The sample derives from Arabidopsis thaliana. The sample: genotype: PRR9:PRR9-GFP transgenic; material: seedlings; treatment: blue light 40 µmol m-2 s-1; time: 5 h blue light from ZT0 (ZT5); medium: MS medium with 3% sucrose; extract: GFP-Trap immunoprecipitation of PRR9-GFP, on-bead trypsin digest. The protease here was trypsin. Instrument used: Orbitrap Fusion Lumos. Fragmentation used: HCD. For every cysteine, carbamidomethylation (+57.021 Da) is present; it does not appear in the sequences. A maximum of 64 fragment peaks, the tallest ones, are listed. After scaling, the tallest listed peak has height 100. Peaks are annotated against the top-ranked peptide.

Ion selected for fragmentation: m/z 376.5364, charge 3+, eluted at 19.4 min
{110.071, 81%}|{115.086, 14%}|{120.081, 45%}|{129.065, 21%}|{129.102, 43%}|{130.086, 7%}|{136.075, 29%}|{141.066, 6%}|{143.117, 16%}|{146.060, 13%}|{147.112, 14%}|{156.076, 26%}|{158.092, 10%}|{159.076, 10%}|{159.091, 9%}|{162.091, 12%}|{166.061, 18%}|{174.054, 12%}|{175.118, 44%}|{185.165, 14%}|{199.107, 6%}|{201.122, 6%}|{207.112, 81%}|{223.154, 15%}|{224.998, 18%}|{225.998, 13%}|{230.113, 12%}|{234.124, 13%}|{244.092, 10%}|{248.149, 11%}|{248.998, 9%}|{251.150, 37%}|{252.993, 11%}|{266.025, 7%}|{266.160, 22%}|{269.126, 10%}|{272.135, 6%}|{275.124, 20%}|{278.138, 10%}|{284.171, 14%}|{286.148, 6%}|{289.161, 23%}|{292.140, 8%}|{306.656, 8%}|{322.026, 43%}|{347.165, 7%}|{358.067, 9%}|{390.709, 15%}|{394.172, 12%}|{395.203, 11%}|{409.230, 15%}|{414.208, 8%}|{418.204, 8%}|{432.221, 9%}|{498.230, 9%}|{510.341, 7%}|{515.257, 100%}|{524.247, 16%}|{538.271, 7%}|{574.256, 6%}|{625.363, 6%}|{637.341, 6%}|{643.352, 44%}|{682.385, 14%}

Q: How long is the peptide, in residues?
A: Number of residues: 9.

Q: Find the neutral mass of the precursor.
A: 1126.587 Da = 3 × (m/z − 1.00728).

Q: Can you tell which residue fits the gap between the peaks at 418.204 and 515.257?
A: The two peaks differ by 97.053; this matches proline (P), residue mass 97.053.

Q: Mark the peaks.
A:
175.118	y1
289.161	y2
418.204	y3
515.257	y4
643.352	y5
390.709	y6²⁺
158.092	y1-NH3
272.135	y2-NH3
498.230	y4-NH3
234.124	b4-H2O²⁺
207.112	a2
223.154	int(LH-CO)
244.092	int(EN)
251.150	int(LH)
266.160	int(HK)
110.071	imm H
120.081	imm F

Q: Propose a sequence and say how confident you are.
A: SFLHKPENR, probability 99%

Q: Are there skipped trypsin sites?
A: No site was missed.

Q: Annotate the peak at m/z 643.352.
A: The ion at m/z 643.352 is y5, corresponding to the last 5 residues (KPENR), charge 1+.

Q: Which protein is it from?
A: AT5g58950/k19m22_150 (Q8W0Z2), residues 297 to 305 (other genes whose proteins hold it: 1).

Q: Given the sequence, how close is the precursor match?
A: Compared with the calculated m/z (376.5367), the error amounts to -0.9 ppm.